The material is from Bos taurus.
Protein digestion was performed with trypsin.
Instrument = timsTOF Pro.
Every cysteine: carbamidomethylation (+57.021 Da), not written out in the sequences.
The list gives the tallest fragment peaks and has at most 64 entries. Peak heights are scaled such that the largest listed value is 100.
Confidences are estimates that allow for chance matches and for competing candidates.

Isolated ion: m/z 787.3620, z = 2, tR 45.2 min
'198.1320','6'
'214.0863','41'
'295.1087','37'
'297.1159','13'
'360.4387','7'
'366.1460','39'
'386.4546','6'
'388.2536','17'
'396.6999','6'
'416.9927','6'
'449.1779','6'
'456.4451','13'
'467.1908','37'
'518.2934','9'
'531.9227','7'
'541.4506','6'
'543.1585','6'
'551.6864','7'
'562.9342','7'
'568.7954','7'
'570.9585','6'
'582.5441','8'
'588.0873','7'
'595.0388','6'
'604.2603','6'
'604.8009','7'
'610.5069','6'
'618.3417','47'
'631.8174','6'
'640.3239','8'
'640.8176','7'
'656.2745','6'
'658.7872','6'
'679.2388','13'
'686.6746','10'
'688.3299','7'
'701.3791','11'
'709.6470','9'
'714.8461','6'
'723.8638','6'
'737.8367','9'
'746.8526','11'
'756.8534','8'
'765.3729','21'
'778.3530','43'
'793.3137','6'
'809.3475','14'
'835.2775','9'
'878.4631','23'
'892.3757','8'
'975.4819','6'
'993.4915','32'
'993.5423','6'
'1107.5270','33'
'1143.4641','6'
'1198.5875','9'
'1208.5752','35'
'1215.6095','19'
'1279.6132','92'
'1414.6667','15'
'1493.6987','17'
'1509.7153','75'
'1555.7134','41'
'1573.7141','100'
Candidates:
1. FM[Oxidation]ATNDLM[Oxidation]TELQK - 0.99
Modified residues: oxidation on M2 and oxidation on M8
Elemental formula: C66H108N16O24S2
Explained intensity: 58%
Bond coverage: 8 of 12
Source protein: Cullin-associated NEDD8-dissociated protein 1 (CAND1, A7MBJ5)
Residues: 24-36
Organism: Bos taurus
Precursor neutral mass: 1572.709 Da
What each peak is:
mz,ion
295.1087,b2
366.1460,b3
388.2536,y3
449.1779,b4-H2O
467.1908,b4
604.8009,y10^2
618.3417,y5
679.2388,b6-NH3
701.3791,y6-CH4SO
765.3729,y6
778.3530,p-H2O^2
809.3475,b7
878.4631,y7
892.3757,b8-CH4SO
975.4819,y8-H2O
993.4915,y8
1107.5270,y9
1208.5752,y10
1215.6095,y11-CH4SO
1279.6132,y11
1573.7141,p